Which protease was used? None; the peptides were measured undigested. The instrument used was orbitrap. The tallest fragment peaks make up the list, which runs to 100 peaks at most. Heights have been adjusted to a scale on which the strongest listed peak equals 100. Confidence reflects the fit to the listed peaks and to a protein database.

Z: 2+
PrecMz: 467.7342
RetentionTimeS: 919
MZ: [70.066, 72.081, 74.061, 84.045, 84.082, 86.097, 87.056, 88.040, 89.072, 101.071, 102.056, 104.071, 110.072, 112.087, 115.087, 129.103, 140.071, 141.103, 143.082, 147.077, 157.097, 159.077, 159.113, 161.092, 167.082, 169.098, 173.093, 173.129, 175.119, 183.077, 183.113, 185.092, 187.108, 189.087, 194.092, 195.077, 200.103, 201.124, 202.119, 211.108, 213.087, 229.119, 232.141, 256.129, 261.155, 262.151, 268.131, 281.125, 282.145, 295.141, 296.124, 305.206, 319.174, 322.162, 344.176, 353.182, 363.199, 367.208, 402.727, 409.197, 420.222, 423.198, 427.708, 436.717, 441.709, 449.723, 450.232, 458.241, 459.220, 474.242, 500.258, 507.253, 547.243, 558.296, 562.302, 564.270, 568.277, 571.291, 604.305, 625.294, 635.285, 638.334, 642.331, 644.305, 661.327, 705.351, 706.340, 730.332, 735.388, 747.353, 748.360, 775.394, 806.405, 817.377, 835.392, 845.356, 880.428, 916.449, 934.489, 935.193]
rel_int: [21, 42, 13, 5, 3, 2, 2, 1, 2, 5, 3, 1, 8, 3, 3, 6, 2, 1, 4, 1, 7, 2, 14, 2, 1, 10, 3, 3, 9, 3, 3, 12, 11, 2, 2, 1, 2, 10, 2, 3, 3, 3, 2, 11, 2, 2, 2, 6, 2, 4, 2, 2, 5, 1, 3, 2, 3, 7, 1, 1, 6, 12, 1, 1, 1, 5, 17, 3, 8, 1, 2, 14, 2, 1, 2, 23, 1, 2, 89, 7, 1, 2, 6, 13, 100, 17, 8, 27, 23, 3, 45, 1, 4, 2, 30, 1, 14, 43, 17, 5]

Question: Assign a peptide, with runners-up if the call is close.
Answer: VSSPNSTSR (0.99)

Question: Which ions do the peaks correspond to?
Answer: 70.066 = P immonium; 72.081 = V immonium; 74.061 = T immonium; 87.056 = N immonium; 112.087 = R-NH3 immonium; 157.097 = int. SP-CO; 159.113 = a2; 161.092 = int. ST-CO; 167.082 = int. SP-H2O; 169.098 = b2-H2O; 175.119 = y1; 185.092 = int. SP; 187.108 = b2; 189.087 = int. ST; 256.129 = b3-H2O; 262.151 = y2; 322.162 = y6-H2O^2; 353.182 = b4-H2O; 363.199 = y3; 409.197 = y8-H2O^2; 450.232 = y4; 459.220 = parent-NH3^2; 547.243 = y5-NH3; 564.270 = y5; 644.305 = y6-NH3; 661.327 = y6; 748.360 = y7; 817.377 = y8-H2O; 835.392 = y8

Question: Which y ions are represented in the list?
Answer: y1, y2, y3, y4, y5, y6, y7 and y8.